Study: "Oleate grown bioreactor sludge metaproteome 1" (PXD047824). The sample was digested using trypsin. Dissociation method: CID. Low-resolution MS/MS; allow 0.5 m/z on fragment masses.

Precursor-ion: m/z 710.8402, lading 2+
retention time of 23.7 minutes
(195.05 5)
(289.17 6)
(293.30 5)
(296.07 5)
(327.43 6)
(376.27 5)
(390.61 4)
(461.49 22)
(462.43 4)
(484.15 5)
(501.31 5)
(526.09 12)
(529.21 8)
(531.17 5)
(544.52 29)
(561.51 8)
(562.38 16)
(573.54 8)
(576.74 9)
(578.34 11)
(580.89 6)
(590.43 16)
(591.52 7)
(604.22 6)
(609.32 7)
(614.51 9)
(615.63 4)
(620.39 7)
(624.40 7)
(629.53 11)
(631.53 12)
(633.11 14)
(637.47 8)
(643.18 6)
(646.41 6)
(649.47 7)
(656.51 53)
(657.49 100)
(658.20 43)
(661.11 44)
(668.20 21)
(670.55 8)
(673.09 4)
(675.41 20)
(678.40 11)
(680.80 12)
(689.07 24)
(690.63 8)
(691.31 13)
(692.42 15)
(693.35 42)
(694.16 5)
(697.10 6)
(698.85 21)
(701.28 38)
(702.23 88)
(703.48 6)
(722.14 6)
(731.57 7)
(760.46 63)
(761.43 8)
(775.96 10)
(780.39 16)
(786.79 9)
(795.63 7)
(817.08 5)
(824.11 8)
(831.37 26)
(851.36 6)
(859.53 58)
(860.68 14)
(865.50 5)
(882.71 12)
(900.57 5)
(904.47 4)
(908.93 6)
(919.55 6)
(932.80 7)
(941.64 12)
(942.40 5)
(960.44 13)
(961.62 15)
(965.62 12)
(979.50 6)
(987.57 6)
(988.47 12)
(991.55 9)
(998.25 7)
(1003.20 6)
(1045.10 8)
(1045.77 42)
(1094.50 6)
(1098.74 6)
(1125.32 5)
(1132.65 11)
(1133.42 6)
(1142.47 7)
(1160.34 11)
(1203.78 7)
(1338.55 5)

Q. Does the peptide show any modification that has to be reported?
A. Yes - carbamidomethylation on C1.

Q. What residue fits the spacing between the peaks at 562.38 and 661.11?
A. The gap amounts to 98.73; the matching residue is valine (V) at residue mass 99.07.

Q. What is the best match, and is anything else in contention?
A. C(+57.02)GASGEVGLESLNK
Match probability: 99%

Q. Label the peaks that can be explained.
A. 289.17 b3, 376.27 b4, 461.49 y4, 462.43 y4 M+1, 562.38 b6, 590.43 y5, 591.52 y5 M+1, 643.18 b7-18, 661.11 b7, 702.23 precursor-18^2, 760.46 y7, 761.43 y7 M+1, 831.37 b9, 859.53 y8, 860.68 y8 M+1, 960.44 b10, 988.47 y9, 1045.77 y10, 1132.65 y11, 1142.47 b12-18, 1203.78 y12